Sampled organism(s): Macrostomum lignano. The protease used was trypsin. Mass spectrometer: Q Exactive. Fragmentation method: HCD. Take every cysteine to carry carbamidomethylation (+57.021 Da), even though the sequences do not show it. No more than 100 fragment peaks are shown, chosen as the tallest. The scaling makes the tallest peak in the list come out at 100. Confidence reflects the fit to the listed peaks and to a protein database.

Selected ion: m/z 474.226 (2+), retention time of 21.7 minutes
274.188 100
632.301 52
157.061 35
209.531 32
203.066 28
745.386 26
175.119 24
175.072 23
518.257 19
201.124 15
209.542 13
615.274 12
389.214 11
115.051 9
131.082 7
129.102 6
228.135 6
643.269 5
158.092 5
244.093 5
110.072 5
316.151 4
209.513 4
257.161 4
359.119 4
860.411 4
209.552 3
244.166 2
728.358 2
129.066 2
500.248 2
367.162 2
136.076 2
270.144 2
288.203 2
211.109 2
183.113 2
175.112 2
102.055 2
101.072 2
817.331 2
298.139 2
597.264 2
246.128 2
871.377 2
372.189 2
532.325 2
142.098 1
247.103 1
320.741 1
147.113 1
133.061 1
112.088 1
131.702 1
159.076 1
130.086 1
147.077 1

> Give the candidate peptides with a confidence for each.
1. SDLNEDVR (99%)

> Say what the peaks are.
y1 +R = 175.119 | y2 +V = 274.188 | y3 +D = 389.214 | y4 +E = 518.257 | y5 +N = 632.301 | y6 +L = 745.386 | y7 +D = 860.411 | b2 +SD = 203.066 | b3 +L = 316.151 | y1-NH3 = 158.092 | y2-NH3 = 257.161 | y3-NH3 = 372.189 | y4-H2O = 500.248 | y5-NH3 = 615.274 | y6-NH3 = 728.358 | b3-H2O = 298.139 | a2 = 175.072 | int LN = 228.135 | int NE = 244.093 | int NED = 359.119 | Imm-E = 102.055 | Imm-R-NH3 = 112.088

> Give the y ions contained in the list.
y1, y2, y3, y4, y5, y6 and y7.

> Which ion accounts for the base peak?
It is y2 at m/z 274.188: the last 2 residues (VR), charge 1+.

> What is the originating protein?
ATP-dependent DNA helicase (A0A1I8H8S6), residues 2596 to 2603 (not unique: other genes encoding it, 3).